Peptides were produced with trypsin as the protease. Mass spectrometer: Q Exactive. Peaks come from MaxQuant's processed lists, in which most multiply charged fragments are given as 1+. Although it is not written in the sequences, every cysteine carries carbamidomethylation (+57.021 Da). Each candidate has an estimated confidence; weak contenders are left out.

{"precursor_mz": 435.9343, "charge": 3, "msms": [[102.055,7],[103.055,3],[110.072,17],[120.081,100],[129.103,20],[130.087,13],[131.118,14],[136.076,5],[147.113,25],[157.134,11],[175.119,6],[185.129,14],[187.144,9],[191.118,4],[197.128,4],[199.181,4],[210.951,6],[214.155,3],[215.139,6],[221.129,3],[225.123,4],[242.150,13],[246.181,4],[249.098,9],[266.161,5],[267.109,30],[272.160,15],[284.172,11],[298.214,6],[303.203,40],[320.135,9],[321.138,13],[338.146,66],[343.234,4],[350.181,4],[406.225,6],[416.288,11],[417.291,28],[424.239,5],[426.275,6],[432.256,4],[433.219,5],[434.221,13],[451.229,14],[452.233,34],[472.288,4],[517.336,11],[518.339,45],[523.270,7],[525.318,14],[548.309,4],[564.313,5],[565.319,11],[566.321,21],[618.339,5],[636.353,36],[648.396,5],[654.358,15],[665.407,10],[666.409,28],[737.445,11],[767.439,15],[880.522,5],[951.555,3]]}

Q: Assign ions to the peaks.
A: y1 +K 147.113 | y2 +H 284.172 | y5 +AGL 525.318 | y6 +E 654.358 | y7 +L 767.439 | y8 +L 880.522 | y9 +A 951.555 | b2 +LQ 242.150 | b4 +LA 426.275 | y1-H2O 129.103 | y1-NH3 130.087 | y2-H2O 266.161 | y6-H2O 636.353 | y8-NH3²⁺ 432.256 | b2-NH3 225.123 | a2 214.155 | int(LAL) 298.214 | imm. E 102.055 | imm. H 110.072

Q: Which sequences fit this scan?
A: LQLALLEAGLHK
Match confidence: 0.99